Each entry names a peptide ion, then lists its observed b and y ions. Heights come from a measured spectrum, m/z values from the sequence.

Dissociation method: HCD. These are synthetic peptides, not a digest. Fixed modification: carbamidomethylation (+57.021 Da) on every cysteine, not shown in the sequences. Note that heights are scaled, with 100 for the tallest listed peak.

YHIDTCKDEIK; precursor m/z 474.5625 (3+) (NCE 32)
147.113; 45 [y1],
260.197; 38 [y2],
301.130; 100 [b2],
315.648; 1 [b5++],
316.684; 3 [y5++],
389.239; 7 [y3],
396.700; 8 [y6++],
414.214; 21 [b3],
447.223; 27 [y7++],
504.266; 25 [y4],
504.737; 16 [y8++],
517.224; 10 [b8++],
529.241; 15 [b4],
561.279; 24 [y9++],
581.745; 8 [b9++],
629.808; 18 [y10++],
632.361; 16 [y5],
790.319; 3 [b6],
792.392; 7 [y6],
893.440; 7 [y7],
1008.467; 11 [y8],
1121.551; 2 [y9],
1162.483; 1 [b9]

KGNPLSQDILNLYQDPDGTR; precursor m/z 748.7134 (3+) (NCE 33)
175.119; 16 [y1],
186.124; 2 [b2],
273.138; 7 [y5++],
276.167; 1 [y2],
299.171; 1 [b6++],
300.167; 9 [b3],
333.188; 38 [y3],
420.714; 8 [b8++],
448.215; 4 [y4],
476.212; 1 [y8++],
477.256; 5 [b9++],
510.303; 13 [b5],
533.798; 4 [b10++],
545.268; 100 [y5],
590.820; 6 [b11++],
597.336; 5 [b6],
647.362; 17 [b12++],
660.295; 27 [y6],
725.394; 5 [b7],
788.353; 37 [y7],
840.421; 34 [b8],
951.417; 32 [y8],
953.505; 30 [b9],
1064.501; 6 [y9],
1066.589; 10 [b10],
1178.544; 8 [y10],
1180.632; 12 [b11],
1291.628; 2 [y11],
1293.716; 4 [b12]

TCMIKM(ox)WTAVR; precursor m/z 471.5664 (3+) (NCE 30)
175.119; 45 [y1],
262.086; 89 [b2],
274.187; 20 [y2],
345.224; 66 [y3],
390.197; 3 [y6++],
391.174; 3 [b6++],
393.126; 26 [b3],
446.272; 87 [y4],
454.245; 98 [y7++],
506.210; 12 [b4],
510.787; 44 [y8++],
576.307; 88 [y9++],
632.352; 100 [y5],
634.305; 3 [b5],
656.322; 52 [y10++],
779.387; 69 [y6],
781.341; 8 [b6],
907.482; 37 [y7],
1020.566; 5 [y8]

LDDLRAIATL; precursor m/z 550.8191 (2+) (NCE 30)
132.102; 36 [y1],
229.118; 24 [b2],
233.150; 74 [y2],
304.187; 6 [y3],
342.687; 4 [b6++],
344.145; 12 [b3],
434.748; 4 [b8++],
485.272; 8 [b9++],
613.330; 8 [b5],
644.409; 6 [y6],
684.367; 20 [b6],
757.493; 10 [y7],
797.452; 54 [b7],
868.489; 100 [b8],
872.520; 29 [y8],
969.536; 53 [b9],
987.547; 23 [y9]

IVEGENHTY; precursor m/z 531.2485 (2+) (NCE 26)
182.081; 2 [y1],
213.160; 46 [b2],
283.129; 2 [y2],
342.202; 5 [b3],
420.188; 2 [y3],
425.172; 3 [y7++],
440.712; 1 [b8++],
474.707; 5 [y8++],
534.231; 4 [y4],
663.273; 2 [y5],
720.295; 25 [y6],
849.337; 100 [y7],
948.406; 18 [y8]

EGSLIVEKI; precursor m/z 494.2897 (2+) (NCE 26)
132.102; 10 [y1],
187.071; 4 [b2],
260.197; 30 [y2],
274.103; 9 [b3],
357.742; 2 [y6++],
387.187; 3 [b4],
389.239; 30 [y3],
488.308; 100 [y4],
500.271; 3 [b5],
601.392; 51 [y5],
714.476; 8 [y6],
801.508; 7 [y7],
858.529; 5 [y8]

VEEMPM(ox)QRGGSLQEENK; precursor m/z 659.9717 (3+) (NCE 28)
147.113; 2 [y1],
229.118; 47 [b2],
261.156; 5 [y2],
358.161; 31 [b3],
390.198; 2 [y3],
489.201; 4 [b4],
519.241; 2 [y4],
559.283; 2 [y10++],
623.313; 2 [y11++],
647.299; 2 [y5],
696.830; 2 [y12++],
745.357; 95 [y13++],
810.877; 33 [y14++],
875.398; 100 [y15++],
939.920; 31 [y16++]

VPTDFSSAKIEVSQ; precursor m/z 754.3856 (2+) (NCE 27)
147.076; 45 [y1],
197.128; 23 [b2],
234.108; 85 [y2],
298.176; 10 [b3],
333.177; 13 [y3],
413.203; 21 [b4],
462.219; 8 [y4],
523.779; 3 [b10++],
560.271; 15 [b5],
575.304; 6 [y5],
588.301; 20 [b11++],
637.835; 15 [b12++],
647.304; 10 [b6],
681.351; 14 [b13++],
703.398; 11 [y6],
704.851; 100 [y13++],
734.336; 4 [b7],
774.436; 9 [y7],
805.373; 10 [b8],
861.468; 18 [y8],
933.468; 10 [b9],
948.500; 33 [y9],
1046.552; 11 [b10],
1095.568; 18 [y10],
1175.594; 32 [b11],
1210.595; 16 [y11],
1274.663; 29 [b12],
1311.643; 31 [y12],
1361.695; 11 [b13],
1408.695; 6 [y13]

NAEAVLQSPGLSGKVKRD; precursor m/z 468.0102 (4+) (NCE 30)
134.045; 17 [y1],
186.087; 12 [b2],
290.146; 3 [y2],
315.130; 9 [b3],
351.716; 1 [y6++],
352.877; 36 [y10+++],
381.888; 3 [y11+++],
386.167; 24 [b4],
395.233; 7 [y7++],
418.241; 5 [y3],
451.775; 5 [y8++],
462.268; 2 [y13+++],
480.285; 25 [y9++],
485.235; 26 [b5],
517.309; 5 [y4],
528.812; 100 [y10++],
572.328; 56 [y11++],
579.332; 4 [b17+++],
585.664; 4 [y17+++],
598.320; 8 [b6],
636.357; 16 [y12++],
692.899; 7 [y13++],
702.426; 6 [y6],
789.458; 10 [y7],
813.410; 1 [b8],
902.542; 2 [y8],
959.563; 3 [y9],
1056.616; 3 [y10]

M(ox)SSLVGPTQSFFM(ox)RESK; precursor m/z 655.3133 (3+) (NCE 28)
147.113; 4 [y1],
234.145; 7 [y2],
235.075; 31 [b2],
322.107; 7 [b3],
407.200; 4 [y6++],
435.191; 7 [b4],
519.289; 2 [y4],
524.250; 1 [y8++],
534.259; 4 [b5],
588.279; 2 [y9++],
687.330; 22 [y11++],
688.333; 3 [b7],
715.840; 100 [y12++],
765.375; 68 [y13++],
813.392; 5 [y6],
821.917; 25 [y14++],
865.433; 38 [y15++],
908.949; 16 [y16++],
960.461; 3 [y7],
1047.493; 7 [y8],
1430.673; 3 [y12]